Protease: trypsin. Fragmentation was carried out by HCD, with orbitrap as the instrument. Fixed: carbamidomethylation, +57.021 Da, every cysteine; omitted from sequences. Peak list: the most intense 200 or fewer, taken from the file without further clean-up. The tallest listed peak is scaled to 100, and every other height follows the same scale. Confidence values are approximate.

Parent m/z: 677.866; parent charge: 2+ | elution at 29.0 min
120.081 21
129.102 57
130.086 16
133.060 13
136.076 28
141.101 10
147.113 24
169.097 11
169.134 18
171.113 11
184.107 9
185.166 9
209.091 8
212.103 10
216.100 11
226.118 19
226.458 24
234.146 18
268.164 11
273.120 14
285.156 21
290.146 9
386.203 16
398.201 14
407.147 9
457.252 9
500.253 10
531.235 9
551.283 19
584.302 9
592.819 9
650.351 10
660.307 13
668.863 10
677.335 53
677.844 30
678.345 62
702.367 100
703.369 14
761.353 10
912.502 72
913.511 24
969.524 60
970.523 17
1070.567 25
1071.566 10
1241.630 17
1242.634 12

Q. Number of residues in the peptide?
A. Length: 13 residues.

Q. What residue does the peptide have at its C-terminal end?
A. K = lysine.

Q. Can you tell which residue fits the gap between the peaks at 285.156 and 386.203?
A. With a residue mass of 101.048, threonine (T) matches the gap of 101.047.

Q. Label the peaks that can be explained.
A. y1 +K = 147.113 | y2 +S = 234.146 | y6 = 702.367 | y8 +PL = 912.502 | y9 +G = 969.524 | y10 +T = 1070.567 | y11++ +N = 592.819 | y12 +G = 1241.630 | b2 +IG = 171.113 | b3 +N = 285.156 | b4 +T = 386.203 | y1-H2O = 129.102 | y1-NH3 = 130.086 | y11-NH3++ = 584.302 | parent-H2O++ = 668.863 | internal NT = 216.100 | internal GPL = 268.164 | internal GNT = 273.120 | y6 isotope = 703.369 | y8 isotope = 913.511 | y9 isotope = 970.523 | y10 isotope = 1071.566 | y12 isotope = 1242.634

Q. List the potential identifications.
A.
  IGNTGPLPEEISK | 0.99

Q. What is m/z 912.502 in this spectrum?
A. The m/z 912.502 peak is y8, meaning the last 8 residues (PLPEEISK), charge 1+.

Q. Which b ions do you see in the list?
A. b2, b3 and b4.

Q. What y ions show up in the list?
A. y1, y2, y6, y8, y9, y10, y11 and y12.

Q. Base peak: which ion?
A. The annotation at m/z 702.367 is y6, which stands for the last 6 residues (PEEISK), charge 1+.